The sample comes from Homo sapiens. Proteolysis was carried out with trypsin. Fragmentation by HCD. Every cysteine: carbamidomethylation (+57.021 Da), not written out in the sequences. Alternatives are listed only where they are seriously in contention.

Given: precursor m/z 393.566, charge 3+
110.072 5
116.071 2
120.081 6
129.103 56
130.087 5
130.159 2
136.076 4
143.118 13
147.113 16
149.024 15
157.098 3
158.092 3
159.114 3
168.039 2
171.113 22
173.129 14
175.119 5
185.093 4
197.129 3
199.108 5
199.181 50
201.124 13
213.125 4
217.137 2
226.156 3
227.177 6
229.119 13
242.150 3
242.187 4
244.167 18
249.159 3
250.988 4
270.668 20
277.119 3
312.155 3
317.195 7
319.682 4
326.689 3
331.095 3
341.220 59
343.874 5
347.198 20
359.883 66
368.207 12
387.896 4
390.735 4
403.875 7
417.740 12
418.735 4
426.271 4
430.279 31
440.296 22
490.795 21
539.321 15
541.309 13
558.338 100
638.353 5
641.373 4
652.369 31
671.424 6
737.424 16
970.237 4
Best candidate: TPSLKPDVPPK - secure
Modifications: none | Intensity explained: 41% | Bonds covered: 7 of 10 | Neutral mass: 1177.676 Da | Residues whose order the peaks leave open: S3-L4, P6-V8
Peak labels: 129.103: y1-H2O+, 130.087: y1-NH3+, 147.113: y1+, 171.113: y3++, 199.108: b2+, 226.156: y2-H2O+, 244.167: y2+, 312.155: internal PDV, 326.689: y6++, 341.220: y3+, 359.883: y10+++, 390.735: y7++, 426.271: internal PSLK, 490.795: y9++, 539.321: y10++, 638.353: internal PSLKPD, 652.369: y6+